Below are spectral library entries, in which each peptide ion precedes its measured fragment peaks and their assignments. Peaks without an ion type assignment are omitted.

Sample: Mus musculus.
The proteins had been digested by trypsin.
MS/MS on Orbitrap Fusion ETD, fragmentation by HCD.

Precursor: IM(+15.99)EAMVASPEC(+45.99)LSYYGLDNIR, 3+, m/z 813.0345
136.075	511	immonium Y
175.119	163	y1
199.108	61	internal-PE-CO
201.124	41	internal-LS
227.103	277	internal-PE
228.134	55	internal-NI
261.126	91	b2
277.086	66	internal-M(+15.99)E
288.203	53	y2
296.124	60	internal-SPE-H2O
314.137	48	internal-SPE
348.120	82	internal-M(+15.99)EA
376.101	135	internal-PEC(+45.99)
390.173	77	b3
402.247	251	y3
461.204	146	b4
479.165	73	internal-M(+15.99)EAM
517.273	199	y4
576.215	71	internal-PEC(+45.99)LS
592.251	117	b5
630.357	143	y5
687.379	920	y6
691.317	163	b6
762.354	119	b7
831.377	142	b8-H2O
833.412	45	y7-NH3
849.388	192	b8
850.442	999	y7
996.490	52	y8-NH3
1013.507	496	y8
1075.481	72	b10
1100.539	674	y9
1213.625	99	y10
1224.477	43	b11
1362.625	120	y11
1491.677	42	y12
Estimated probability: 99%